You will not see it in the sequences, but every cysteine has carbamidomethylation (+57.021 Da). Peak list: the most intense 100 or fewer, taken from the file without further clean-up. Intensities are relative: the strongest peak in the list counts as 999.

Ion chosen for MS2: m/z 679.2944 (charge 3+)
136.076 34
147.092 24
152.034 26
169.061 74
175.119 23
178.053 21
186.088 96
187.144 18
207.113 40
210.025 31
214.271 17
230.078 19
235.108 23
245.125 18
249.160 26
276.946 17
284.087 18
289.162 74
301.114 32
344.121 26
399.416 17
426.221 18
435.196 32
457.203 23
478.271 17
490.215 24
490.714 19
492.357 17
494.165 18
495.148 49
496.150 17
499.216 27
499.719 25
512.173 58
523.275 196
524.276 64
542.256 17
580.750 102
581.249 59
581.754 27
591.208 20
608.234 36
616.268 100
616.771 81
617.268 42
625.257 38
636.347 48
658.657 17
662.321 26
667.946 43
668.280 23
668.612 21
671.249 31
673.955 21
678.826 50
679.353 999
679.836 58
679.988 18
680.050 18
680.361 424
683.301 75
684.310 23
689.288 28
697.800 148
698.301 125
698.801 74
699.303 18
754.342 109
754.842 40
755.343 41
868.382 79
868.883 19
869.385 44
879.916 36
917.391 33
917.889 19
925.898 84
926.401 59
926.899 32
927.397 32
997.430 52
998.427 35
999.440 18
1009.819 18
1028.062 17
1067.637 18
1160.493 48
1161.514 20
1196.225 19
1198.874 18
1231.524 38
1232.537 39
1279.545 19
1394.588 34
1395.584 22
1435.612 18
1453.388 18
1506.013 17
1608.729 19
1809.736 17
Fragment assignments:
ion	m/z
immonium Y	136.08
b2-NH3	169.06
y1	175.12
b2	186.09
YA-CO internal	207.11
DN internal	230.08
YA internal	235.11
b3-NH3	284.09
y3	289.16
b3	301.11
DNN internal	344.12
y4	426.22
DNNL internal	457.20
y9-H2O²⁺	490.22
y9-H2O²⁺ iso1	490.71
y9²⁺	499.22
y9²⁺ iso1	499.72
b5-NH3	512.17
y5	523.28
y5 iso1	524.28
y10²⁺	580.75
y10²⁺ iso1	581.25
y10²⁺ iso2	581.75
y11²⁺	616.27
y11²⁺ iso1	616.77
y11²⁺ iso2	617.27
b6-NH3	625.26
y6	683.30
y6 iso1	684.31
y12-NH3²⁺	689.29
y12²⁺	697.80
y12²⁺ iso1	698.30
y12²⁺ iso2	698.80
y12²⁺ iso3	699.30
y7	754.34
y7 iso1	755.34
y8	868.38
y8 iso1	869.39
y16-NH3²⁺	917.39
y16-NH3²⁺ iso1	917.89
y16²⁺	925.90
y16²⁺ iso1	926.40
y16²⁺ iso2	926.90
y16²⁺ iso3	927.40
y9	997.43
y9 iso1	998.43
y10	1160.49
y11	1231.52
y11 iso1	1232.54
y12	1394.59
y12 iso1	1395.58
Assignment: GQDNNLYAYENACPHGGR
Confidence: confident
PTMs: only the fixed ones | Elemental formula: C84H122N28O30S | Mass error: +0.6 ppm | Share of listed intensity explained: 51% | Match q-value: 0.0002 | Organism: Dehalococcoides mccartyi | Neutral mass: 2034.861 Da

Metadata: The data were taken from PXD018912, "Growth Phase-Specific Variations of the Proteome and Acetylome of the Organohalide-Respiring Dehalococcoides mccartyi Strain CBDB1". The biological source of the sample is Dehalococcoides mccartyi CBDB1. Sample details: strain: CBDB1; material: cells; medium: carbonate-buffered synthetic medium with acetate, hydrogen and 1,2,3-trichlorobenzene. Digestion of the proteins employed trypsin.